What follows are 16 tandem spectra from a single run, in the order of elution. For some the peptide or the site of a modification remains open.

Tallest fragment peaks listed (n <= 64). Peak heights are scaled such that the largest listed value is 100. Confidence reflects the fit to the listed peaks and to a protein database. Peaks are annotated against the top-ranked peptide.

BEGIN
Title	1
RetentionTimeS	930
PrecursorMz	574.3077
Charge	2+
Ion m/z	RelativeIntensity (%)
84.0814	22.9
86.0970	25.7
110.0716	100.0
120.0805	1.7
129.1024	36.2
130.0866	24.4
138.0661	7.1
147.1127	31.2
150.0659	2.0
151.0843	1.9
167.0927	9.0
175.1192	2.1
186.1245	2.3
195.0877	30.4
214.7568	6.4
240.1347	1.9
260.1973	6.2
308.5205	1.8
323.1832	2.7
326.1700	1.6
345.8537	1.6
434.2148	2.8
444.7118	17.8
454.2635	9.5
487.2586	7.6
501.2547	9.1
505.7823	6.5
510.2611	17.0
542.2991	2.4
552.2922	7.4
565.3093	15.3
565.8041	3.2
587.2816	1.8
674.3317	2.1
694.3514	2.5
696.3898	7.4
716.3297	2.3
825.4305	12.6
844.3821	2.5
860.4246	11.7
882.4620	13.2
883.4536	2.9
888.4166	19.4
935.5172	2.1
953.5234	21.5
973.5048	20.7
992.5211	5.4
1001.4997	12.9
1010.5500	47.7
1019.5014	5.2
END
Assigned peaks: K-NH3 immonium 84.0814; L/I immonium 86.0970; H immonium 110.0716; y1-H2O 129.1024; y1-NH3 130.0866; y1 147.1127; a2 167.0927; internal GK 186.1245; b2 195.0877; y2 260.1973; b3 323.1832; b4-H2O 434.2148; b8(2+) 444.7118; b9(2+) 501.2547; y9(2+) 505.7823; b5 565.3093; y6 696.3898; b6 716.3297; y7 825.4305; a8 860.4246; b8 888.4166; y8-H2O 935.5172; y8 953.5234; a9 973.5048; b9 1001.4997; y9 1010.5500
Shortlist:
1. HGKEIETAIK with a sodium ion in place of a proton (+21.982 Da); the site is not settled, 90%

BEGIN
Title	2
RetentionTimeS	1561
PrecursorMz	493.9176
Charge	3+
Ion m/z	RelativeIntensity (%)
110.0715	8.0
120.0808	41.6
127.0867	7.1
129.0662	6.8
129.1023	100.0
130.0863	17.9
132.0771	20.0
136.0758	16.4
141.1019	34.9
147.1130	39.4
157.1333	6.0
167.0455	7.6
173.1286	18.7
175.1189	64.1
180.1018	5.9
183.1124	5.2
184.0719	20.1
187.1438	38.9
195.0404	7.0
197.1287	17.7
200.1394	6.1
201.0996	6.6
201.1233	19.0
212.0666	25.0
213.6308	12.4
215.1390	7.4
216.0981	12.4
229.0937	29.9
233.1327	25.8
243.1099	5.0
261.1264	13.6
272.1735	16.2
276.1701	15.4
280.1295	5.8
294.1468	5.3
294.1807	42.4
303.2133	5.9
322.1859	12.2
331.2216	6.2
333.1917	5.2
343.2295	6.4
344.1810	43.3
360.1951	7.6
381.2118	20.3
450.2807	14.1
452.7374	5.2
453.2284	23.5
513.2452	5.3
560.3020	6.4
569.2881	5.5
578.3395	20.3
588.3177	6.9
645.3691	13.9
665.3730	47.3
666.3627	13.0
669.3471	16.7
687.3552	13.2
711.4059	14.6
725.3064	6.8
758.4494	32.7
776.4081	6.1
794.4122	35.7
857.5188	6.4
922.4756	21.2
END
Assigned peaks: F immonium 120.0808; y1 175.1189; a2 201.0996; b2-NH3 212.0666; internal SGA 216.0981; b2 229.0937; y2 303.2133; y6(2+) 333.1917; y3 450.2807; y8-H2O(2+) 452.7374; y8-NH3(2+) 453.2284; y10(2+) 569.2881; y5 578.3395; y6 665.3730; y7-H2O 776.4081; y7 794.4122; y8 922.4756
Shortlist:
1. NNITNQESGAFKR at M+1, 99%

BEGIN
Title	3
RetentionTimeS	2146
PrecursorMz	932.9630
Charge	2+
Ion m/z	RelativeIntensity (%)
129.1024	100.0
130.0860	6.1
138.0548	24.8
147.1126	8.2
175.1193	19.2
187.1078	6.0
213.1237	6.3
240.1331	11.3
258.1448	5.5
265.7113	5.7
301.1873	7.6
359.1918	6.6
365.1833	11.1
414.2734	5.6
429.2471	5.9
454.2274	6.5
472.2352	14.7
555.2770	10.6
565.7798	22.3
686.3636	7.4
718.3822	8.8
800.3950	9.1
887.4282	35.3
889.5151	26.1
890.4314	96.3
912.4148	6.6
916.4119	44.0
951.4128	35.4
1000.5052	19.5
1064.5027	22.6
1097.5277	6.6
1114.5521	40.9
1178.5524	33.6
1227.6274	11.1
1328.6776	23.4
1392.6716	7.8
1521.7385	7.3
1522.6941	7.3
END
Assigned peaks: y1-H2O 129.1024; y1-NH3 130.0860; y1 147.1126; a2 187.1078; y3-CH4SO 301.1873; internal KET 359.1918; y3 365.1833; b4-H2O 454.2274; b4 472.2352; b5-H2O 555.2770; b6 686.3636; b7 800.3950; y8 951.4128; y9-CH4SO 1000.5052; y9 1064.5027; b10-NH3 1097.5277; b10 1114.5521; y10 1178.5524; y11-CH4SO 1227.6274; y12-CH4SO 1328.6776; y12 1392.6716; y13 1521.7385
Shortlist:
1. DVKETINISNEQQM(+15.99)AK at M+1, 99%

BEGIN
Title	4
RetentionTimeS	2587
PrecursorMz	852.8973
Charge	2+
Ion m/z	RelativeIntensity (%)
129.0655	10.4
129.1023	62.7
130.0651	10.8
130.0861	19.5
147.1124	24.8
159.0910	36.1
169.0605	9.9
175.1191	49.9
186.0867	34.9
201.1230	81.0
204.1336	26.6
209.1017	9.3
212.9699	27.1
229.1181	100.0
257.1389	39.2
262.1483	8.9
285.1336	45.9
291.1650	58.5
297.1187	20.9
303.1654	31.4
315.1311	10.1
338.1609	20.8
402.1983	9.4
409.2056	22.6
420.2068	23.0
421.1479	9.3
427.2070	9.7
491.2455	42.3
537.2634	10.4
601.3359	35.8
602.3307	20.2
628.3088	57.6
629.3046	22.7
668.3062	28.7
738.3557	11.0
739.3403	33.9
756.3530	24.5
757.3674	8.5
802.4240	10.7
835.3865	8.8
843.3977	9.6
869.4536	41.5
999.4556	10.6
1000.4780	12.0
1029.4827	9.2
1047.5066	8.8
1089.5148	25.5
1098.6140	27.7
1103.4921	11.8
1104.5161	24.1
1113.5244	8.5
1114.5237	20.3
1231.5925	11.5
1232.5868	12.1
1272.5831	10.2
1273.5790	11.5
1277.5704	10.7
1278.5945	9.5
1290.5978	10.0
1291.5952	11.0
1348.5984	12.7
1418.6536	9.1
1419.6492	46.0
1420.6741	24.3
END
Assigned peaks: y1 175.1191; a2 257.1389; y2 262.1483; b2 285.1336; b3-H2O 338.1609; b4-H2O 409.2056; b4 427.2070; y5 601.3359; p-H2O(2+) 843.3977; y9 999.4556; y11 1277.5704; y12 1348.5984; y13 1419.6492
Shortlist:
1. HFAAYN(+0.98)GPEDLPESR at M+1, 75%
2. HFAAYNGPEDLPESR at M+2, 15%

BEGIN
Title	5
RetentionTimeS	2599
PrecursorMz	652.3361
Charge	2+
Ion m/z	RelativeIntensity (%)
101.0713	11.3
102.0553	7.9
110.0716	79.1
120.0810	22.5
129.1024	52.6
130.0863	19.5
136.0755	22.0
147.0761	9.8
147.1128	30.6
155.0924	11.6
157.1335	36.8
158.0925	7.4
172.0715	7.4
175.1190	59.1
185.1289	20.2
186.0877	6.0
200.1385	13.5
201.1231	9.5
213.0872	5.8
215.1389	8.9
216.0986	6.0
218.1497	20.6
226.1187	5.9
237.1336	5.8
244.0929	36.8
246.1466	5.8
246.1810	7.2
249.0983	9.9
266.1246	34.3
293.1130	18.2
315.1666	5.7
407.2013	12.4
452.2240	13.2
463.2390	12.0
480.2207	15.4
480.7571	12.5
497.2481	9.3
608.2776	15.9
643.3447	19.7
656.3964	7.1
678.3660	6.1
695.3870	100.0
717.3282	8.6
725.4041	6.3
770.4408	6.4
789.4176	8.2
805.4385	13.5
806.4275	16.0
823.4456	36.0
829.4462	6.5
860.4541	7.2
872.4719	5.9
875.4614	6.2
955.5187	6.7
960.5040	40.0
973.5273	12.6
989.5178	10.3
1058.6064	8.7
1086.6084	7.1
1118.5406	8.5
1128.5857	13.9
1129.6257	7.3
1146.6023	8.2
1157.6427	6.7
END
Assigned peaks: Q immonium 101.0713; H immonium 110.0716; F immonium 120.0810; Y immonium 136.0755; y1-NH3 158.0925; y1 175.1190; a3 216.0986; internal QP 226.1187; internal VH 237.1336; b3 244.0929; internal HQ 266.1246; a5 452.2240; b5 480.2207; y7(2+) 480.7571; b6 608.2776; y5-NH3 678.3660; y5 695.3870; y6 823.4456; y7 960.5040
Shortlist:
1. GDAVHQPFYIR at M+1, 99%

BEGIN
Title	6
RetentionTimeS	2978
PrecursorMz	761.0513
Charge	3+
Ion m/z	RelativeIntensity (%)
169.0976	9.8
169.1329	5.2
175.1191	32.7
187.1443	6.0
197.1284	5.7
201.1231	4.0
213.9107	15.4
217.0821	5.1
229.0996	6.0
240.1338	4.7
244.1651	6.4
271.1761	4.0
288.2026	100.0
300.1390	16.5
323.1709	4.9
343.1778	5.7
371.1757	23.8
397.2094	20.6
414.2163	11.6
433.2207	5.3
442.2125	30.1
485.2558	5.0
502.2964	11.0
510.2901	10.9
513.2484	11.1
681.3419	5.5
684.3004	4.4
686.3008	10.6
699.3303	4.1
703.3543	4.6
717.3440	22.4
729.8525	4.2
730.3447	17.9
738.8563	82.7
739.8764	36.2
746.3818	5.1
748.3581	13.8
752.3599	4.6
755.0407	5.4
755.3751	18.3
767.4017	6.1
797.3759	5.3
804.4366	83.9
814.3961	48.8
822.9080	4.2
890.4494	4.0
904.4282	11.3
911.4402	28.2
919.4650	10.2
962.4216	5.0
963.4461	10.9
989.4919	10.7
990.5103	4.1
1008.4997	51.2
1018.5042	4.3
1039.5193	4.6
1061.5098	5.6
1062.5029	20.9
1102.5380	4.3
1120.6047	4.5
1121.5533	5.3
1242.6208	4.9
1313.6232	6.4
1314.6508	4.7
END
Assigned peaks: y1 175.1191; y3-NH3 343.1778; b3 433.2207; b11(2+) 681.3419; b12-H2O(2+) 729.8525; b6-H2O 730.3447; b12(2+) 738.8563; b6 748.3581; p-NH3(3+) 755.0407; p-NH3(3+) iso1 755.3751; y7 804.4366; b14-NH3(2+) 814.3961; b14(2+) 822.9080; b15(2+) 904.4282; y8 919.4650; y18(2+) 1062.5029; b9-NH3 1102.5380
Shortlist:
1. RFEVTDRTNIEDPAYLNAR at M+1, 90%

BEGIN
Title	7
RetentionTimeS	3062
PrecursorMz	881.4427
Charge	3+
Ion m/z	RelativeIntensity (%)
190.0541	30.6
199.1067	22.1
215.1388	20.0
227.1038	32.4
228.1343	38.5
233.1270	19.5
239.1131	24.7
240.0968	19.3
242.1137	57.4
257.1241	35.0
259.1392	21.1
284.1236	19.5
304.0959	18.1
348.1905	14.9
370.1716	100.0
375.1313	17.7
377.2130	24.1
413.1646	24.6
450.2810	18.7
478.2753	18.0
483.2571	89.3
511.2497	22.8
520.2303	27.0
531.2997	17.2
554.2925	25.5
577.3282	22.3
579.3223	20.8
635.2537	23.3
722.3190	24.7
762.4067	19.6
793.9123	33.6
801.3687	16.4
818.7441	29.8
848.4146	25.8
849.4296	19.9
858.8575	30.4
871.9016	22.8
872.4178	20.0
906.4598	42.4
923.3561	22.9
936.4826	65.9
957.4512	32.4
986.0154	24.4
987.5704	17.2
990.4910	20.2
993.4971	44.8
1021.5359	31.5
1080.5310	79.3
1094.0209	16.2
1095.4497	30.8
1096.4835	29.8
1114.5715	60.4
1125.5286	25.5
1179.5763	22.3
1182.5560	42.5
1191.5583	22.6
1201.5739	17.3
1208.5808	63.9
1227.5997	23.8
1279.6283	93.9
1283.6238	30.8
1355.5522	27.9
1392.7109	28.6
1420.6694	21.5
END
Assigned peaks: y4 531.2997; y14(2+) 793.9123; y23(3+) 818.7441; y17(2+) 936.4826; y18(2+) 986.0154; y19(2+) 1021.5359; y21(2+) 1114.5715; y23(2+) 1227.5997
Shortlist:
1. VSPEGEAVAVDDRVGLTAEVDNNRK at M+2, 90%

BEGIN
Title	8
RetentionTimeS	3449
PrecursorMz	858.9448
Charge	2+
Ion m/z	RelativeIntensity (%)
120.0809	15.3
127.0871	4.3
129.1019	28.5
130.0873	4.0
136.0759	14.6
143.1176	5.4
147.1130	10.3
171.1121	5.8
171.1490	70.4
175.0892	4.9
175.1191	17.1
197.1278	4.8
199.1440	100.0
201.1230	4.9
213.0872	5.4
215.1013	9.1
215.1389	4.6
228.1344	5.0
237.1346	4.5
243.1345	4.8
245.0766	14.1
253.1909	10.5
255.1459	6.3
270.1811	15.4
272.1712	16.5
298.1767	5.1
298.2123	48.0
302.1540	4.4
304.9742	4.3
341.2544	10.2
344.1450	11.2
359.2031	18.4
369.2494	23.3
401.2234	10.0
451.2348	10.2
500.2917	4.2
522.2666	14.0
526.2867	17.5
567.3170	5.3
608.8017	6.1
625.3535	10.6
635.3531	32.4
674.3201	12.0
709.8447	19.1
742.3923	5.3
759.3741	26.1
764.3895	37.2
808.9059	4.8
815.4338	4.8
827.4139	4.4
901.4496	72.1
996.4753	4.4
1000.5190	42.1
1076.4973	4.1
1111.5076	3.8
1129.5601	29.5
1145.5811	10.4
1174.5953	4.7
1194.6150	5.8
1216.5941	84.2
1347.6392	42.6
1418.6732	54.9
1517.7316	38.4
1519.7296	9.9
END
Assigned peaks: Y immonium 136.0759; internal VA-CO 143.1176; internal VA 171.1121; a2 171.1490; y1 175.1191; b2 199.1440; internal EL-CO 215.1389; internal VH 237.1346; internal EL 243.1345; y2-NH3 255.1459; internal VVA 270.1811; y2 272.1712; b3 298.2123; internal VAM 302.1540; a4 341.2544; y3 359.2031; b4 369.2494; internal VVAM 401.2234; y7(2+) 451.2348; b5 500.2917; y4 522.2666; y10(2+) 608.8017; y5 635.3531; y11(2+) 674.3201; y12(2+) 709.8447; y13(2+) 759.3741; y6 764.3895; y14(2+) 808.9059; b8 815.4338; y7 901.4496; y8 1000.5190; y9 1129.5601; b11 1194.6150; y10 1216.5941; y11 1347.6392; y12 1418.6732; y13 1517.7316
Shortlist:
1. VVVAMSEVHELYSPR at M+1, 99%

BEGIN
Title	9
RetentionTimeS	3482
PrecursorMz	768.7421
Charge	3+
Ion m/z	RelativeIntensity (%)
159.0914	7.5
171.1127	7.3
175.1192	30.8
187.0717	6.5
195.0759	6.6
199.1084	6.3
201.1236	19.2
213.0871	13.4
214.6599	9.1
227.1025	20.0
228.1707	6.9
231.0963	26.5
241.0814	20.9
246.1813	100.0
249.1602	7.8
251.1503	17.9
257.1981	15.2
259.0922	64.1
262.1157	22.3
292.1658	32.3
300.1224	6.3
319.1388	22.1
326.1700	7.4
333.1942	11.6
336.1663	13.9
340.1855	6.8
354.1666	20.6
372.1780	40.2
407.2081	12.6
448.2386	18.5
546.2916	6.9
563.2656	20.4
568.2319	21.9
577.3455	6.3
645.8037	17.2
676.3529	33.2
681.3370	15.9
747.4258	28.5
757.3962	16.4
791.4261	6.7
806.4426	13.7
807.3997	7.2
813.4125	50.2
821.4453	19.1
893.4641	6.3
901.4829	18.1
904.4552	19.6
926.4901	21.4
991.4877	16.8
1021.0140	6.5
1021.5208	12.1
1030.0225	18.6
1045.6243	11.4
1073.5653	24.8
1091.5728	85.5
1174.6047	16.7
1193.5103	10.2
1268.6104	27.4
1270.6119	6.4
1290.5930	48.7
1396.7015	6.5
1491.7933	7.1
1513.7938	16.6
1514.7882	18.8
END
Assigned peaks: internal PE-CO 199.1084; internal PE 227.1025; y2-H2O 228.1707; a2 231.0963; b2-H2O 241.0814; y2 246.1813; internal LH 251.1503; internal KK 257.1981; b2 259.0922; internal YK 292.1658; internal PEI 340.1855; b3-H2O 354.1666; b3 372.1780; y7(2+) 407.2081; y4 448.2386; y5 563.2656; y6 676.3529; y13(2+) 757.3962; b6 791.4261; y7 813.4125; y14(2+) 821.4453; y8 926.4901; b17-H2O(2+) 1021.0140; b17-NH3(2+) 1021.5208; b17(2+) 1030.0225; y9 1073.5653; y10 1174.6047; b12 1491.7933; y13 1513.7938; y13 iso1 1514.7882
Shortlist:
1. EELYKKPEITFLHIDSDVK, 99%

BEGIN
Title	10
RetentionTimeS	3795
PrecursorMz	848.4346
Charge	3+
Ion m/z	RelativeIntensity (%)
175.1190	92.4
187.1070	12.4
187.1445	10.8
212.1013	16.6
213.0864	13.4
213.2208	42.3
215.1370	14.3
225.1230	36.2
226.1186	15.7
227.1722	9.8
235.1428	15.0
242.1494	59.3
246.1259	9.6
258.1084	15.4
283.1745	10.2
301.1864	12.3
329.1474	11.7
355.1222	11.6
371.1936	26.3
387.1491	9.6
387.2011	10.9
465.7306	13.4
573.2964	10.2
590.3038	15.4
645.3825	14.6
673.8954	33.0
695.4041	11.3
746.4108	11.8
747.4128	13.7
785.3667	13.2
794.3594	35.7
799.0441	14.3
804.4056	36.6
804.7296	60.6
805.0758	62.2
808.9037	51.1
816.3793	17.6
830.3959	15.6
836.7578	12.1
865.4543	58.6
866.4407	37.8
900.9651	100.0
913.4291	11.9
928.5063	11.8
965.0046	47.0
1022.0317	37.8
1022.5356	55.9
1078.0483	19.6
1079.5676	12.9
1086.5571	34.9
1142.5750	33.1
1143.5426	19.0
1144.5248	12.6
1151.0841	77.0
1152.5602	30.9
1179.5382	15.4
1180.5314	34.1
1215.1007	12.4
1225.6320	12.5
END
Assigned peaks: y1 175.1190; internal LT-CO 187.1445; internal PD 213.0864; internal LT 215.1370; b2-NH3 225.1230; b2 242.1494; internal QE 258.1084; b3 371.1936; internal QEE 387.1491; y3 387.2011; y7(2+) 465.7306; y13(2+) 808.9037; y14(2+) 865.4543; y15(2+) 900.9651; y7-NH3 913.4291; y16(2+) 965.0046; y17(2+) 1022.0317; b9-NH3 1022.5356; y18-NH3(2+) 1078.0483; y18(2+) 1086.5571; y19-NH3(2+) 1142.5750; y19(2+) 1151.0841; y20(2+) 1215.1007
Shortlist:
1. IQEENKAILTEITELC(+57.02)NRPDR at M+1, 99%

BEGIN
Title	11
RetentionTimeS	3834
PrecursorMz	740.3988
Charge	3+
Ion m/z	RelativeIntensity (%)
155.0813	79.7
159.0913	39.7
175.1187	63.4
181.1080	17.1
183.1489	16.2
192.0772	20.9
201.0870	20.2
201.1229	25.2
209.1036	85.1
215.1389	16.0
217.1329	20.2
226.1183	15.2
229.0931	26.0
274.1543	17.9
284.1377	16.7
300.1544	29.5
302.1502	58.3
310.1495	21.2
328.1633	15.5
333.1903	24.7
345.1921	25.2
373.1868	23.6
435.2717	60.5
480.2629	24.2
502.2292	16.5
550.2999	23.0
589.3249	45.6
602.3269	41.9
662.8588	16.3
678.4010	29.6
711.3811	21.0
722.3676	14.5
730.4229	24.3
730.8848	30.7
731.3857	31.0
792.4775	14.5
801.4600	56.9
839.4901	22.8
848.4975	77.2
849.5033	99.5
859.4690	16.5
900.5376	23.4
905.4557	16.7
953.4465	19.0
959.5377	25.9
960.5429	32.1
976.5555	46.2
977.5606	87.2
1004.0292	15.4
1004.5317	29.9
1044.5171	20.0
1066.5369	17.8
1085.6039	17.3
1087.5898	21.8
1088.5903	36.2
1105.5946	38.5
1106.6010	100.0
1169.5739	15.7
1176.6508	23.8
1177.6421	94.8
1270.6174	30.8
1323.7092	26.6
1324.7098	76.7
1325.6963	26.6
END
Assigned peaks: y1 175.1187; a2 183.1489; y7 859.4690; y16(2+) 1004.0292; y16(2+) iso1 1004.5317; y9 1087.5898; y9 iso1 1088.5903; y11 1323.7092; y11 iso1 1324.7098
Shortlist:
1. IPPYFYIHVLDQNKNVTR at M+2, 60%
2. something else, 40%

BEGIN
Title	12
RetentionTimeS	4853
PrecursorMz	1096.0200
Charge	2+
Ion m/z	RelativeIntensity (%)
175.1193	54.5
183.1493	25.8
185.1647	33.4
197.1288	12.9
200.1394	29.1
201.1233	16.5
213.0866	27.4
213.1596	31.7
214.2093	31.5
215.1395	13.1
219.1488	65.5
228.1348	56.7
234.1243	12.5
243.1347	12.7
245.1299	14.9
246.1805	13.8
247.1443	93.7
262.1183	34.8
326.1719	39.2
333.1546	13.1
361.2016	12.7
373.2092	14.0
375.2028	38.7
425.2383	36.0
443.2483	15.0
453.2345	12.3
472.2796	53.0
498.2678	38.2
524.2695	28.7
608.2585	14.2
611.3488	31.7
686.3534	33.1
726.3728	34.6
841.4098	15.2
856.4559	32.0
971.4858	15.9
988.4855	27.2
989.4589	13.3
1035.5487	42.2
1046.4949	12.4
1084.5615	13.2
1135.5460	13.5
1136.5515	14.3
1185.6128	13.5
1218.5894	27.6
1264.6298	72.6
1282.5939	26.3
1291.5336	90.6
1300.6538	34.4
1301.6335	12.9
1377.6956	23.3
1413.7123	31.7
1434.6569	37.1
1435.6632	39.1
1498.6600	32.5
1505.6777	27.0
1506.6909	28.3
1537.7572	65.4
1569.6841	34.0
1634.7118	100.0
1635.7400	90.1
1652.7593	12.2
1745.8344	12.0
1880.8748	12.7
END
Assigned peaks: a2 219.1488; y2 246.1805; b2 247.1443; internal NFA 333.1546; y3 361.2016; internal FLN 375.2028; y4 498.2678; y5 611.3488; y6 726.3728; y7 841.4098; y8 988.4855; y9 1135.5460; y9 iso1 1136.5515; y10 1282.5939; y12-CH4SO 1434.6569; y12-CH4SO iso1 1435.6632; y12 1498.6600; y13 1569.6841; y14-CH4SO 1652.7593
Shortlist:
1. VFLNFASEM(+15.99)FFDDLHDVK at M+1, 98%

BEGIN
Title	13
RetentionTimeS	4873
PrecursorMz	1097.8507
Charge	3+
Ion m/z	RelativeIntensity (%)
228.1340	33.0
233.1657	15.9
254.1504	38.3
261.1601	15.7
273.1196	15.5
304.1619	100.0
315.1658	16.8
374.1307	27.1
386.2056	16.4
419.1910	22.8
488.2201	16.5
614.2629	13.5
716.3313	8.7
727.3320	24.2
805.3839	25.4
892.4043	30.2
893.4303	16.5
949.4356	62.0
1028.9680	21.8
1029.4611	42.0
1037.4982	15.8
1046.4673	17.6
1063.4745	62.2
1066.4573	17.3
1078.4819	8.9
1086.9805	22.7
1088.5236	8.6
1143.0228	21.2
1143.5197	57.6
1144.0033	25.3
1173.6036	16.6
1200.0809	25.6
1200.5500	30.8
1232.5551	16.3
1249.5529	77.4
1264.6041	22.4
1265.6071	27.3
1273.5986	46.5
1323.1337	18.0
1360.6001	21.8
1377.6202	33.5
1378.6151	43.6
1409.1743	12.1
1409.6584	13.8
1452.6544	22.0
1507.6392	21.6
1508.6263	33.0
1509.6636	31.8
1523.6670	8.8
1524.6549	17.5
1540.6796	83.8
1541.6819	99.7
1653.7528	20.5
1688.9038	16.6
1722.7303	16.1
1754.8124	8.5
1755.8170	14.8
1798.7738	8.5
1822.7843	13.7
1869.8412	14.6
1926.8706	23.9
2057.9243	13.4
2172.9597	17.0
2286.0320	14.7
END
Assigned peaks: internal LN 228.1340; internal FI-CO 233.1657; b3-H2O 254.1504; internal FI 261.1601; y2 304.1619; internal SLN 315.1658; internal NSGD 374.1307; b4 386.2056; y3 419.1910; b8-NH3 727.3320; y7 805.3839; y8 892.4043; y9 949.4356; y18(2+) 1029.4611; y10-NH3 1046.4673; y10 1063.4745; y19(2+) 1086.9805; y20(2+) 1143.5197; y11 1249.5529; y22-H2O(2+) 1264.6041; y22(2+) 1273.5986; y23(2+) 1323.1337; y12-NH3 1360.6001; y12 1377.6202; y12 iso1 1378.6151; y26(2+) 1452.6544; y27(2+) 1509.6636; y13-NH3 1523.6670; y13 1540.6796; y13 iso1 1541.6819; y14 1653.7528; y15 1754.8124; y15 iso1 1755.8170; y16 1869.8412; y17 1926.8706; y18 2057.9243; y19 2172.9597; y20 2286.0320
Shortlist:
1. ASLNSGDVFILDMGN(+0.98)TIYQWNGSGSNKDER at M+2, 90%

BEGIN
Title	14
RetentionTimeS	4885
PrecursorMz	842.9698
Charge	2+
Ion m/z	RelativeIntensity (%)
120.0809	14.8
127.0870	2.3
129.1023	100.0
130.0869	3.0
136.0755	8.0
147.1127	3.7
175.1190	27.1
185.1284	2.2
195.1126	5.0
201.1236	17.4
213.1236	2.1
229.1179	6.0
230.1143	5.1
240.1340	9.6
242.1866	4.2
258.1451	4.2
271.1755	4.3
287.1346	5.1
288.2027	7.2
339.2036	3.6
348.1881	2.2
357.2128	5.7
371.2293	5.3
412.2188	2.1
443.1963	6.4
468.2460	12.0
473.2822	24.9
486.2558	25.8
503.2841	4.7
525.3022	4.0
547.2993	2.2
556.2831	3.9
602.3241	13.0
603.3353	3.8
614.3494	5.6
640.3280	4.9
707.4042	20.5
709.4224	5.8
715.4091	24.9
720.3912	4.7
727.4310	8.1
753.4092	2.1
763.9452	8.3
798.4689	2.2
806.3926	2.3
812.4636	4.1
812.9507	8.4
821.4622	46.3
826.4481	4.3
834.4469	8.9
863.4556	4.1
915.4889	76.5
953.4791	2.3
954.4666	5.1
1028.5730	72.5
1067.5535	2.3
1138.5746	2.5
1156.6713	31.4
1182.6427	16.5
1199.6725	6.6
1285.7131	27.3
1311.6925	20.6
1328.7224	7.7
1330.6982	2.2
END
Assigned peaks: y1 175.1190; internal LA 185.1284; a2 201.1236; b2 229.1179; internal KE-H2O 240.1340; internal LK 242.1866; internal KE 258.1451; y2-NH3 271.1755; y2 288.2027; b3-H2O 339.2036; b3 357.2128; internal LKE 371.2293; b4-H2O 468.2460; y4 473.2822; b4 486.2558; y5 602.3241; b5-NH3 640.3280; y6 715.4091; y12-NH3(2+) 720.3912; b6-NH3 753.4092; y7-H2O 826.4481; p-NH3(2+) 834.4469; y8 915.4889; y9 1028.5730; y10-NH3 1182.6427; y10 1199.6725; y11-NH3 1311.6925; y11 1328.7224
Shortlist:
1. DLKEK(+43.01)LAELEGQLR, 90%

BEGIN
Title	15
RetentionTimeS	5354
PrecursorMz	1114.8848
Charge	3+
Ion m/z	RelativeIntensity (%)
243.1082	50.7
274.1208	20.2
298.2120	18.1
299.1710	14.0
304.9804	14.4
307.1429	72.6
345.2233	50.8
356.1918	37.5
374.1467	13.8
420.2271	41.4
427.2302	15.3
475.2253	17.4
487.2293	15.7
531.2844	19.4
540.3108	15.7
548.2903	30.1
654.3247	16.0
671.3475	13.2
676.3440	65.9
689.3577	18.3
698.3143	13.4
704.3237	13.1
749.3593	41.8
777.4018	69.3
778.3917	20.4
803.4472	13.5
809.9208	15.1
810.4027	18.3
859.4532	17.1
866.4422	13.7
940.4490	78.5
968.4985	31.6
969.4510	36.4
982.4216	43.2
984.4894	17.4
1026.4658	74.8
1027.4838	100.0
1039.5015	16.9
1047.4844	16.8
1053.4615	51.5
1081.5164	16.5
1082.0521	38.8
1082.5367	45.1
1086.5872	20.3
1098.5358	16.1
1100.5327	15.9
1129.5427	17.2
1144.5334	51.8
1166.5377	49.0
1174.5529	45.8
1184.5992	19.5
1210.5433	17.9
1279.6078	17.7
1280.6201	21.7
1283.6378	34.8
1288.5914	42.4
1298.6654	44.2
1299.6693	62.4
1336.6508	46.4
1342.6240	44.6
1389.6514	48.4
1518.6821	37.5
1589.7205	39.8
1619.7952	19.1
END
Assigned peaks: b3 298.2120; internal NLA 299.1710; y2 307.1429; internal LNQ 356.1918; internal NQM 374.1467; y3 420.2271; internal LNQM 487.2293; b5 540.3108; y4 548.2903; b6-NH3 654.3247; b6 671.3475; y6 676.3440; y8 940.4490; y18-NH3(2+) 1026.4658; y9 1027.4838; y10 1174.5529; y11 1288.5914; y12 1389.6514; y13 1518.6821; y14 1589.7205
Shortlist:
1. AILNQMIDILFDHNLAETNFSYTGAQIC(+57.02)K at M+2, 80%
2. AILNQMIDILFDHN(+0.98)LAETNFSYTGAQIC(+57.02)K at M+1, 20%

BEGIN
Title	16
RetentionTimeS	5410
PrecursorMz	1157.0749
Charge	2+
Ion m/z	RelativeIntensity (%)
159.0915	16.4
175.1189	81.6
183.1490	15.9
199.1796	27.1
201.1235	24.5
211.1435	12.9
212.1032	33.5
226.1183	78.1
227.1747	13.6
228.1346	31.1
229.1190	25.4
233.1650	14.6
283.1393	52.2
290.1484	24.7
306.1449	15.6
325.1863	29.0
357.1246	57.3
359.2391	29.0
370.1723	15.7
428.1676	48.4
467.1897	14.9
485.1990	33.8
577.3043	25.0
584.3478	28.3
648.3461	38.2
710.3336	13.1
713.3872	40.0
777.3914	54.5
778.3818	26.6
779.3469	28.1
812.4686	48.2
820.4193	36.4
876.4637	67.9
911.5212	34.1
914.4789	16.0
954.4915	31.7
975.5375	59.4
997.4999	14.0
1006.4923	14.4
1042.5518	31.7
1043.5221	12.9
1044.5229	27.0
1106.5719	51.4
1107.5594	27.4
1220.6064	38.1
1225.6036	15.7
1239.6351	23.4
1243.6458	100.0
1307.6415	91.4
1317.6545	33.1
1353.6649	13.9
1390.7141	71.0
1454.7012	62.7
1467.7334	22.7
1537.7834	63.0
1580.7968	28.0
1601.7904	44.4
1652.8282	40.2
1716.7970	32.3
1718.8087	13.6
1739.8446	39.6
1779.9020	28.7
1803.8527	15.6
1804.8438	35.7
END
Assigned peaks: y1 175.1189; a2 199.1796; b2 227.1747; internal GPQ 283.1393; y3 359.2391; internal GPQS 370.1723; y5 577.3043; y6-CH4SO 584.3478; y6 648.3461; y7-CH4SO 713.3872; y7 777.3914; y8 876.4637; y9 975.5375; y10 1106.5719; y11 1220.6064; y12-CH4SO 1243.6458; y12 1307.6415; y13-CH4SO 1390.7141; y13 1454.7012; y14-CH4SO 1537.7834; y14 1601.7904; y15 1716.7970; b16-NH3 1718.8087; y16-CH4SO 1739.8446; y16 1803.8527; y16 iso1 1804.8438
Shortlist:
1. IIGPQSDFFSNMVVEAAM(+15.99)AIR at M+1, 95%

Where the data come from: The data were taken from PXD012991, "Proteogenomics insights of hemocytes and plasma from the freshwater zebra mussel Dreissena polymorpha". The sample originates from Dreissena polymorpha. The protein sample was treated with trypsin for digestion. For these measurements the instrument was Q Exactive.